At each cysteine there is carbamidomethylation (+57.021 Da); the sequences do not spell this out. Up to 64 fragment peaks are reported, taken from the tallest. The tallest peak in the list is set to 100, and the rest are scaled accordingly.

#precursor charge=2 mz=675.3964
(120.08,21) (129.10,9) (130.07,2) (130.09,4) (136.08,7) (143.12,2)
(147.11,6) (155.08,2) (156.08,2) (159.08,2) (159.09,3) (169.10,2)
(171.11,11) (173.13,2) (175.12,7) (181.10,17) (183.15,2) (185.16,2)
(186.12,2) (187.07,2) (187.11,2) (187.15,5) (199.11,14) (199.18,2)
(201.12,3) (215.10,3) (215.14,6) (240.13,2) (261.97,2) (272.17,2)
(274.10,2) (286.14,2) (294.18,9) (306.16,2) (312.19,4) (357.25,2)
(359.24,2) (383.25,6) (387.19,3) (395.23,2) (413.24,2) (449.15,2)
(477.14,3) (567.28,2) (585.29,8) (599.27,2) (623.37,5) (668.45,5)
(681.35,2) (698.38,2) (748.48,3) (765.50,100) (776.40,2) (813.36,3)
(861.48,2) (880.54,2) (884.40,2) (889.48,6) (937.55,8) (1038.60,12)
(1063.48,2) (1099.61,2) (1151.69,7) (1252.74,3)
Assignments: [(175.12, "y1 +R"), (359.24, "y3 +IA"), (668.45, "y6 +PLV"), (765.50, "y7 +P"), (383.25, "y7(2+)"), (937.55, "y9 +GD"), (1038.60, "y10 +T"), (1151.69, "y11 +L"), (1252.74, "y12 +T"), (199.11, "b2 +PT"), (312.19, "b3 +L"), (413.24, "b4 +T"), (585.29, "b6 +GD"), (181.10, "b2-H2O"), (294.18, "b3-H2O"), (395.23, "b4-H2O"), (567.28, "b6-H2O"), (171.11, "a2"), (159.08, "TG internal"), (187.15, "TL-CO internal"), (215.14, "TL internal"), (274.10, "TGD internal"), (387.19, "LTGD internal")]
ID: PTLTGDPPLVIAR [99%]
PTMs: none
Explained intensity: 65%
Bond coverage: 8 of 12
Order not shown by the fragments: G5-D6, P8-V10, I11-A12

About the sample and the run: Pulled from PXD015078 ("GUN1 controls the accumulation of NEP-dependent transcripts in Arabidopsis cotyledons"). Source organism: Arabidopsis thaliana. Experimental condition: strain: Col-0; genotype: wild type; material: seedlings (cotyledons); treatment: lincomycin; time: 6 days after sowing; extract: soluble protein fraction. Digestion was done with trypsin. The instrument in this experiment was Q Exactive.